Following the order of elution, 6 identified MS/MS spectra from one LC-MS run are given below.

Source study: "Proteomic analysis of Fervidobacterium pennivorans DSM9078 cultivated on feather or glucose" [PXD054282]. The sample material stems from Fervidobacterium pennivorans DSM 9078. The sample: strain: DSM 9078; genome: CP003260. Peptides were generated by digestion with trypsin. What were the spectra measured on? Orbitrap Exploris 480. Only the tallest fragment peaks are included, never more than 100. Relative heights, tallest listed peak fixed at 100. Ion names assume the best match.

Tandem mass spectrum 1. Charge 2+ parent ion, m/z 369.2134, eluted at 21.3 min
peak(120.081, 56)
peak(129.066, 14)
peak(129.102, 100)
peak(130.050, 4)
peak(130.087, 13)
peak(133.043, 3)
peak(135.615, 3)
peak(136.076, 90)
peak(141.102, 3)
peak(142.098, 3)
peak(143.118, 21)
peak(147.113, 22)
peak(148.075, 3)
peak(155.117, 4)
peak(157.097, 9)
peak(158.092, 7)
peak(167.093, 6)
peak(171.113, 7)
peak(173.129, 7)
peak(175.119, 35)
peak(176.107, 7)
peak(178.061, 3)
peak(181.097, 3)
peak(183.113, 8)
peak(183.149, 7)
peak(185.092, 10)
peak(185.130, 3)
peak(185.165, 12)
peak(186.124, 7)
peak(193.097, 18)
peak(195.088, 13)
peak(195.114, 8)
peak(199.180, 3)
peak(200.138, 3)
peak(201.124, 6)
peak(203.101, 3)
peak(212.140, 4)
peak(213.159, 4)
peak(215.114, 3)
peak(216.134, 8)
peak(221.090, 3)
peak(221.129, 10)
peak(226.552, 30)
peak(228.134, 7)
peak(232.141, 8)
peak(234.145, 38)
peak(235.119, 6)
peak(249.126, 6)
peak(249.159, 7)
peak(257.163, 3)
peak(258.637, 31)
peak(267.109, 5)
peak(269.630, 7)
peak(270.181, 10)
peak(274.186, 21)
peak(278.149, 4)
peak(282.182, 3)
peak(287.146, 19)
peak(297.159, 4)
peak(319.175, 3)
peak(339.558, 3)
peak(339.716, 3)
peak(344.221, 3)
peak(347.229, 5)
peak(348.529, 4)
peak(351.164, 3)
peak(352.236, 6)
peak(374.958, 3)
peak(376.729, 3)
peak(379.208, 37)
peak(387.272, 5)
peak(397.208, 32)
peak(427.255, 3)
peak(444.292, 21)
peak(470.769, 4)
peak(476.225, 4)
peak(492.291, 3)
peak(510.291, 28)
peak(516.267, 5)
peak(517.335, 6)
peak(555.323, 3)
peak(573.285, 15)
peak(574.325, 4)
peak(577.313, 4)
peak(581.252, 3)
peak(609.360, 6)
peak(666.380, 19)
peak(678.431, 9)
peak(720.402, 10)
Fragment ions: [(147.113, "y1 +K"), (234.145, "y2 +S"), (397.208, "y3 +Y"), (510.291, "y4 +I"), (609.360, "y5 +V"), (666.380, "y6 +G"), (129.066, "b2 +AG"), (228.134, "b3 +V"), (129.102, "y1-H2O"), (130.087, "y1-NH3"), (216.134, "y2-H2O"), (200.138, "a3"), (270.181, "internal-GVI"), (136.076, "Imm-Y")]
Rank 1: AGVIYSK - confident, 99%
Molecular formula: C34H56N8O10
Monoisotopic mass: 736.4119 Da
Explained intensity: 38%
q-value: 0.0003

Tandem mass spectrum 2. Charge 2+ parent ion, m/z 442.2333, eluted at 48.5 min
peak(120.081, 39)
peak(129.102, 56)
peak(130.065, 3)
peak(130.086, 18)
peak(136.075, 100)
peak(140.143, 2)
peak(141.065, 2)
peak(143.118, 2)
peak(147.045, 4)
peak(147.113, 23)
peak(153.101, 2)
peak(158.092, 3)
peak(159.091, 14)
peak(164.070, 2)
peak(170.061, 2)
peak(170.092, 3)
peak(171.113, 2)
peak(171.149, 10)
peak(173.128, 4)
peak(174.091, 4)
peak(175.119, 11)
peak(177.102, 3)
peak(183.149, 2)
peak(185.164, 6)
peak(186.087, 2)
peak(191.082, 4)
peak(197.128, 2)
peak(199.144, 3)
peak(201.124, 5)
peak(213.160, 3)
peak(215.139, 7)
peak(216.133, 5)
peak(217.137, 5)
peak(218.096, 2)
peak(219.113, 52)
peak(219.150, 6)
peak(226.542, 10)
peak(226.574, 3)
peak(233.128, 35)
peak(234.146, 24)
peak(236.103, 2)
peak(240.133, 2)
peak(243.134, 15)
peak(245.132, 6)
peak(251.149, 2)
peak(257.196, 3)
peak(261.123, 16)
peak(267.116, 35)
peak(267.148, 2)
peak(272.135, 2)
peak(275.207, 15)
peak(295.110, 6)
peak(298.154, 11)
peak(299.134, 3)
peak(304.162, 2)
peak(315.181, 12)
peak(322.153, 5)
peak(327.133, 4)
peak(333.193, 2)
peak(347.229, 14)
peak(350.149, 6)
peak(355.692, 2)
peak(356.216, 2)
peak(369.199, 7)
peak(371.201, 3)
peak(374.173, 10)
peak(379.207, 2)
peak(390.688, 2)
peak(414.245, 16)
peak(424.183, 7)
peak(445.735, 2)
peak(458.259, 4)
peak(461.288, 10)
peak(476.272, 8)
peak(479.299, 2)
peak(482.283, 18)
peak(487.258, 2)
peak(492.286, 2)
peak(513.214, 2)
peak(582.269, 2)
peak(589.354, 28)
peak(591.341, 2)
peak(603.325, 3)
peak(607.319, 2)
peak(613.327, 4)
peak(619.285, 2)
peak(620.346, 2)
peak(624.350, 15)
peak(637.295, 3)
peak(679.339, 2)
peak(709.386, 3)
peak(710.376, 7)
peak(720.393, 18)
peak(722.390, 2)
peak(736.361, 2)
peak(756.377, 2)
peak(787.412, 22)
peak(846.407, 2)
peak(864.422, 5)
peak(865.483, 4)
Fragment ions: [(147.113, "y1 +K"), (234.146, "y2 +S"), (347.229, "y3 +I"), (476.272, "y4 +E"), (589.354, "y5 +L"), (720.393, "y6 +M"), (295.110, "b2 +YM"), (129.102, "y1-H2O"), (130.086, "y1-NH3"), (216.133, "y2-H2O"), (458.259, "y4-H2O"), (267.116, "a2"), (356.216, "internal-LEI"), (374.173, "internal-MLE"), (487.258, "internal-MLEI"), (136.075, "Imm-Y")]
Rank 1: YMLEISK - confident, 99%
Molecular formula: C40H66N8O12S
Monoisotopic mass: 882.4521 Da
Explained intensity: 40%
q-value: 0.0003

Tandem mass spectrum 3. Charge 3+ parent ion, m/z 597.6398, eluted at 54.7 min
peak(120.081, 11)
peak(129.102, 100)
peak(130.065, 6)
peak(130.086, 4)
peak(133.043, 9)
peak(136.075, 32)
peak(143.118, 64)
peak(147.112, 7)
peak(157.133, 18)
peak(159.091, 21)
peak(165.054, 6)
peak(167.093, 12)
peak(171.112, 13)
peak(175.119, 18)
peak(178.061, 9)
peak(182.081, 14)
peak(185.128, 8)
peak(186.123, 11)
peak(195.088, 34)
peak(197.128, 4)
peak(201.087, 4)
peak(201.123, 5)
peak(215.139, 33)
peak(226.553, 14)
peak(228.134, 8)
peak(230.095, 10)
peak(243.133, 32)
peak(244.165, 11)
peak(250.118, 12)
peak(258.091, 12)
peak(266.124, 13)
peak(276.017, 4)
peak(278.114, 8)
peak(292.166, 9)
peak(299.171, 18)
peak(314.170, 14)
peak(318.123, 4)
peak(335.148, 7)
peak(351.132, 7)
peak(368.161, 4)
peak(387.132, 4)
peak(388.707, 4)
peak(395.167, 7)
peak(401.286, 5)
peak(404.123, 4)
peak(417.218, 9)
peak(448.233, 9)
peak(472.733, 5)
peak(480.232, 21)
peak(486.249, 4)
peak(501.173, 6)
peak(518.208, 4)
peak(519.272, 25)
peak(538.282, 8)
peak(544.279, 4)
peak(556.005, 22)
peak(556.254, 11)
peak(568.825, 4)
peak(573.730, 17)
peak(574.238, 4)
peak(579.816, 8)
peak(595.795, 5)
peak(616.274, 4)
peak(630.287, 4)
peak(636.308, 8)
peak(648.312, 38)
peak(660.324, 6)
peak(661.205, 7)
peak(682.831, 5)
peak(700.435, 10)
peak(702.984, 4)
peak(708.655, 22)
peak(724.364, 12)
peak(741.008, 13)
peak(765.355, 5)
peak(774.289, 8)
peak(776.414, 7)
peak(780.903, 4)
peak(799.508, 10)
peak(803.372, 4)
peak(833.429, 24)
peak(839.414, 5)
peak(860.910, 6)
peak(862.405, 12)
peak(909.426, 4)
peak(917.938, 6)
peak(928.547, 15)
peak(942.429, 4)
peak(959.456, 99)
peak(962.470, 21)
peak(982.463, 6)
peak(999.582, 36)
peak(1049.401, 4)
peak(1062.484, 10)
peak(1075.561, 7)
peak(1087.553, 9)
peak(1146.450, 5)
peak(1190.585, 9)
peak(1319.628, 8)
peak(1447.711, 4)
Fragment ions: [(175.119, "y1 +R"), (636.308, "y5"), (765.355, "y6 +E"), (862.405, "y7 +P"), (959.456, "y8 +P"), (480.232, "y8++"), (1087.553, "y9 +K"), (544.279, "y9++"), (682.831, "y11++ +NY"), (839.414, "y14++ +EAI"), (243.133, "b2 +IE"), (314.170, "b3 +A"), (942.429, "y8-NH3"), (215.139, "a2"), (299.171, "internal-AIN"), (120.081, "Imm-F"), (136.075, "Imm-Y")]
Rank 1: IEAINYKPPEFANER - confident, 99%
Molecular formula: C81H123N21O25
Monoisotopic mass: 1789.8999 Da
Explained intensity: 26%
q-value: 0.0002

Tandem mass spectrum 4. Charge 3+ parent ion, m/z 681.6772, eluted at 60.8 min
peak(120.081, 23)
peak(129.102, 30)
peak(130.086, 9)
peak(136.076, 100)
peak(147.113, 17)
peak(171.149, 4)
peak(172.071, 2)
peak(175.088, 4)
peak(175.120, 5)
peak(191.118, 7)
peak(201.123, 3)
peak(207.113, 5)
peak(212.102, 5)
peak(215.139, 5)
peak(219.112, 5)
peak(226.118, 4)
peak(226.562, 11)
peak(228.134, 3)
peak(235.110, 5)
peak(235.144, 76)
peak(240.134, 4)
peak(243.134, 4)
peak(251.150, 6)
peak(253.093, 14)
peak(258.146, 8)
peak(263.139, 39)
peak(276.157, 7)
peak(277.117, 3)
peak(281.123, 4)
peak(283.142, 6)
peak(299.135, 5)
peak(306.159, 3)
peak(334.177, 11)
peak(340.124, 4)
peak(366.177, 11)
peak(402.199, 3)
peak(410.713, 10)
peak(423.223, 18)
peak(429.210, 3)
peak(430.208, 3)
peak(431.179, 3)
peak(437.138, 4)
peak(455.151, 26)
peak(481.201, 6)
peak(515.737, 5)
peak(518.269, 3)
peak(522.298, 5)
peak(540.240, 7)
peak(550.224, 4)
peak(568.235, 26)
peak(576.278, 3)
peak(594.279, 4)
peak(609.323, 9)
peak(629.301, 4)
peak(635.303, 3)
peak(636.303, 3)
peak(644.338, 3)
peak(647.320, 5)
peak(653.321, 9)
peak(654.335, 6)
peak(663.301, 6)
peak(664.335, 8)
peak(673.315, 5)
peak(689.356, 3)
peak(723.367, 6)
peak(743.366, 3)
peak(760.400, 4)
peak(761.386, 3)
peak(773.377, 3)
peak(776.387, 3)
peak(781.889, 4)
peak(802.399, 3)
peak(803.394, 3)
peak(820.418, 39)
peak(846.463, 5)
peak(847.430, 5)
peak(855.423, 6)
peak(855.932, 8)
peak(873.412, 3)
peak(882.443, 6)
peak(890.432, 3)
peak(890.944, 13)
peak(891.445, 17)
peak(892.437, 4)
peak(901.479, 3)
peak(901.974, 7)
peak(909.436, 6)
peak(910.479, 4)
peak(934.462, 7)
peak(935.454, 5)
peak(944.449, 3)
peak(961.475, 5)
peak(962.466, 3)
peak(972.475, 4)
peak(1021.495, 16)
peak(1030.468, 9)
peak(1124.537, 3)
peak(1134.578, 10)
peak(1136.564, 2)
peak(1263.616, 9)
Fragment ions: [(147.113, "y1 +K"), (276.157, "y2 +E"), (423.223, "y3 +F"), (522.298, "y4 +V"), (609.323, "y5 +S"), (723.367, "y6 +N"), (820.418, "y7 +P"), (410.713, "y7++"), (934.462, "y8 +N"), (1021.495, "y9 +S"), (1134.578, "y10 +L"), (1263.616, "y11 +E"), (781.889, "y14++ +GNK"), (855.423, "y15++ +F"), (890.944, "y16++ +A"), (972.475, "y17++ +Y"), (263.139, "b2 +VY"), (334.177, "b3 +A"), (909.436, "b8"), (129.102, "y1-H2O"), (130.086, "y1-NH3"), (258.146, "y2-H2O"), (802.399, "y7-H2O"), (803.394, "y7-NH3"), (402.199, "y7-NH3++"), (773.377, "y14-NH3++"), (882.443, "y16-NH3++"), (891.445, "b8-H2O"), (235.144, "a2"), (172.071, "internal-GN"), (191.118, "internal-AF-CO"), (201.123, "internal-LS"), (207.113, "internal-YA-CO"), (212.102, "internal-NP"), (215.139, "internal-EL-CO"), (219.112, "internal-AF"), (235.110, "internal-YA"), (243.134, "internal-EL"), (277.117, "internal-FE"), (281.123, "internal-SNP-H2O"), (299.135, "internal-SNP"), (429.210, "internal-GNKE"), (120.081, "Imm-F"), (136.076, "Imm-Y")]
Rank 1: VYAFGNKELSNPNSVFEK - confident, 99%
Molecular formula: C93H139N23O29
Monoisotopic mass: 2042.0109 Da
Explained intensity: 65%
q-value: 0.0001

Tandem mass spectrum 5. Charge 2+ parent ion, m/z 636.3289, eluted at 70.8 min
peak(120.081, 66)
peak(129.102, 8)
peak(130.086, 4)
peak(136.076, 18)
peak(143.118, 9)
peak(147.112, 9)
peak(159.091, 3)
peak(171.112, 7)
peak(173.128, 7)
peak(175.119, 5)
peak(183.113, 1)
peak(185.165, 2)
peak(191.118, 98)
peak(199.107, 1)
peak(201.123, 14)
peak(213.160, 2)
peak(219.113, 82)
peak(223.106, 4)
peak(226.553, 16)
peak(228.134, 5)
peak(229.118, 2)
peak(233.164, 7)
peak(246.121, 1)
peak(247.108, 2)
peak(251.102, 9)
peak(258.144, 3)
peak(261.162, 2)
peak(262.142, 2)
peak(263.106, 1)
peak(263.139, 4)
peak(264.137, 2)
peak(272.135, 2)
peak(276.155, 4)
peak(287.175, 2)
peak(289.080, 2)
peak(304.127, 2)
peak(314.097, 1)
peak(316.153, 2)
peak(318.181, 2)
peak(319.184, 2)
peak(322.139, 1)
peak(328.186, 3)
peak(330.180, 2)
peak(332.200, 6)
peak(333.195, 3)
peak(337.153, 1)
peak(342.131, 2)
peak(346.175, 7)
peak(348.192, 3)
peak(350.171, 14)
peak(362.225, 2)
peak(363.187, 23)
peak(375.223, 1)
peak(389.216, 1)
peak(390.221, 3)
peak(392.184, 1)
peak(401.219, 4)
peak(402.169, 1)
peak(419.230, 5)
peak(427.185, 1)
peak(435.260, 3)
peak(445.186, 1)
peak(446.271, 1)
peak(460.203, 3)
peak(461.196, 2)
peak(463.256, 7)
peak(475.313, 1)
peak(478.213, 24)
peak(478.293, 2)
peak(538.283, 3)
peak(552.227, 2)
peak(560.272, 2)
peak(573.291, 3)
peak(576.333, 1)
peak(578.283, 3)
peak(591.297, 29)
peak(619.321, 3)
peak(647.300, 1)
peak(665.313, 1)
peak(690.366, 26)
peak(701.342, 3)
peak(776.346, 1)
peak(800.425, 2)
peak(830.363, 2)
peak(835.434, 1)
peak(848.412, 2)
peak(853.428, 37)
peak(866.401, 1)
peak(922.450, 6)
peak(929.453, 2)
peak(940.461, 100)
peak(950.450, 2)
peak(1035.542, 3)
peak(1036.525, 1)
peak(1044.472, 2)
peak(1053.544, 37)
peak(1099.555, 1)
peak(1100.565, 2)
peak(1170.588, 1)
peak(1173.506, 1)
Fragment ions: [(147.112, "y1 +K"), (276.155, "y2 +E"), (363.187, "y3 +S"), (478.213, "y4 +D"), (591.297, "y5 +I"), (690.366, "y6 +V"), (853.428, "y7 +Y"), (940.461, "y8 +S"), (1053.544, "y9 +I"), (219.113, "b2 +AF"), (332.200, "b3 +I"), (419.230, "b4 +S"), (129.102, "y1-H2O"), (130.086, "y1-NH3"), (258.144, "y2-H2O"), (460.203, "y4-H2O"), (573.291, "y5-H2O"), (922.450, "y8-H2O"), (1035.542, "y9-H2O"), (1036.525, "y9-NH3"), (401.219, "b4-H2O"), (191.118, "a2"), (173.128, "internal-IS-CO"), (183.113, "internal-IS-H2O"), (185.165, "internal-VI-CO"), (201.123, "internal-IS"), (213.160, "internal-VI"), (223.106, "internal-SY-CO"), (229.118, "internal-ID"), (233.164, "internal-FI-CO"), (251.102, "internal-SY"), (261.162, "internal-FI"), (263.139, "internal-YV"), (328.186, "internal-VID"), (330.180, "internal-FIS-H2O"), (348.192, "internal-FIS"), (350.171, "internal-SYV"), (463.256, "internal-ISYV"), (120.081, "Imm-F"), (136.076, "Imm-Y")]
Rank 1: AFISYVIDSEK - confident, 99%
Molecular formula: C59H90N12O19
Monoisotopic mass: 1270.6445 Da
Explained intensity: 82%
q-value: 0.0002

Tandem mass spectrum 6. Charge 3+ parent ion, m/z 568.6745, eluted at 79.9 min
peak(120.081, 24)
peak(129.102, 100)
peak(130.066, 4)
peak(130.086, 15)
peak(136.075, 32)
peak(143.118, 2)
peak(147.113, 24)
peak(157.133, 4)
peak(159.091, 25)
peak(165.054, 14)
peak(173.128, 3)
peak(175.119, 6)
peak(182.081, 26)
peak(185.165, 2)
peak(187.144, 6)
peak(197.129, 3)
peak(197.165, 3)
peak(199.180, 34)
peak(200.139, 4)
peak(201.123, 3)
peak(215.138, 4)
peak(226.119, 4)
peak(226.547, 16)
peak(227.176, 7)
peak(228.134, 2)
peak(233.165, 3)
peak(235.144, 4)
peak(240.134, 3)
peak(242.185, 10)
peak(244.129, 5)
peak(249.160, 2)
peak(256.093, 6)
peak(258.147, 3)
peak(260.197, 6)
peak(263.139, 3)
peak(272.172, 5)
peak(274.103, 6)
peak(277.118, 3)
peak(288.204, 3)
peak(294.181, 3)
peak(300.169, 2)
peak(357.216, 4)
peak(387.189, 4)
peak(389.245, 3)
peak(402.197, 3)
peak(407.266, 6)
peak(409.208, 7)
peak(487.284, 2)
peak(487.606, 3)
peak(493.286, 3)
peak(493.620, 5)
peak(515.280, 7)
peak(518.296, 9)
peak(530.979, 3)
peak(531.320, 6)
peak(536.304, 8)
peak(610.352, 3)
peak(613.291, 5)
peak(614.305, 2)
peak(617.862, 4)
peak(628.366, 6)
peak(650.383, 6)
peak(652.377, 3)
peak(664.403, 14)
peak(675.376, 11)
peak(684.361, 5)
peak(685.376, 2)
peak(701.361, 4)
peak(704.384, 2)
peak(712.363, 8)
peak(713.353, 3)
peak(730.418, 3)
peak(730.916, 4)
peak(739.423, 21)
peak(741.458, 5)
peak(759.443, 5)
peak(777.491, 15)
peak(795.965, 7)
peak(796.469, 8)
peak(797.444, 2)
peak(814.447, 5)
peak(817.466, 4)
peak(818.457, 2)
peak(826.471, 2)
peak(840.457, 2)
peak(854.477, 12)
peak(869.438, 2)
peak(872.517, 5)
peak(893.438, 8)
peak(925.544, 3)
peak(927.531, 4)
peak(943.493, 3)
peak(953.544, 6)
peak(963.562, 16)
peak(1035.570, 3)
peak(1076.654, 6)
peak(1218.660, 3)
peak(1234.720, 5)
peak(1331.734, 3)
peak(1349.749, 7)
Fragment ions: [(147.113, "y1 +K"), (260.197, "y2 +L"), (407.266, "y3 +F"), (536.304, "y4 +E"), (664.403, "y5 +K"), (777.491, "y6 +L"), (389.245, "y6++"), (963.562, "y7 +W"), (1076.654, "y8 +L"), (1234.720, "y10 +SA"), (617.862, "y10++"), (1349.749, "y11 +D"), (675.376, "y11++"), (739.423, "y12++ +K"), (493.286, "y12+++"), (795.965, "y13++ +L"), (530.979, "y13+++"), (227.176, "b2 +IL"), (628.366, "b6"), (927.531, "b8 +LW"), (129.102, "y1-H2O"), (130.086, "y1-NH3"), (242.185, "y2-H2O"), (518.296, "y4-H2O"), (1331.734, "y11-H2O"), (730.418, "y12-H2O++"), (730.916, "y12-NH3++"), (610.352, "b6-H2O"), (199.180, "a2"), (256.093, "internal-DSA-H2O"), (274.103, "internal-DSA"), (357.216, "internal-LKD"), (387.189, "internal-DSAL"), (402.197, "internal-KDSA"), (120.081, "Imm-F"), (159.091, "Imm-W"), (796.469, "y13++ isotope")]
Rank 1: ILKDSALWLKEFLK - confident, 99%
Molecular formula: C83H134N18O20
Monoisotopic mass: 1703.0022 Da
Explained intensity: 57%
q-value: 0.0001